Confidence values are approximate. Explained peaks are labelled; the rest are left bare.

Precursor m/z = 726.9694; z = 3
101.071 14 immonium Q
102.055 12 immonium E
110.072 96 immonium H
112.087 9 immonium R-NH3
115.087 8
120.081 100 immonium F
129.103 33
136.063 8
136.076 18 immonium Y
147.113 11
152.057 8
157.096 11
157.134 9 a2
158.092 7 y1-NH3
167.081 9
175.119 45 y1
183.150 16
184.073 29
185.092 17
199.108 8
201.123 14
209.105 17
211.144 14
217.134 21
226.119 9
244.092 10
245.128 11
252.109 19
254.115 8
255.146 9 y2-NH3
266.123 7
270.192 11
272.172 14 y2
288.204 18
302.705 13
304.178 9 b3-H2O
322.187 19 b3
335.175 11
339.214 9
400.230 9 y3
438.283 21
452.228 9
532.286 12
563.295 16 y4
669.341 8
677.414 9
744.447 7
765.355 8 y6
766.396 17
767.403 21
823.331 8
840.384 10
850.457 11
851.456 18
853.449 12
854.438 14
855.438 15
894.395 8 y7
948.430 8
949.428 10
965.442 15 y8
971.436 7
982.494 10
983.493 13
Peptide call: ALHNPFDS(ph)DHAESDYQPR
Conf.: fairly confident
Calculated monoisotopic mass: 2177.8804 Da
Precursor mass error: +2.7 ppm
Cleavages seen: 8 of 17
Protein: Uncharacterized protein (NCU00382, Q7RYS7)
Residues: 72-89
Protein's organism: Neurospora crassa
Observed mass: 2177.886 Da
Stretches of unproven order: A1-H3, N4-H10, S13-D14

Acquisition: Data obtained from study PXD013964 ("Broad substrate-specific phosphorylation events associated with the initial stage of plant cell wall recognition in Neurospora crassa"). The sample was taken from Neurospora crassa. The sample: strain: FGSC 2489; genotype: wild type; medium: Vogel's salts, pre-grown on 2% sucrose; treatment: glucomannodextrins; dose: 2 mM; time: 2 minute; extract: IMAC phosphopeptide enrichment. Proteins were digested with trypsin. MS/MS acquired on Q Exactive.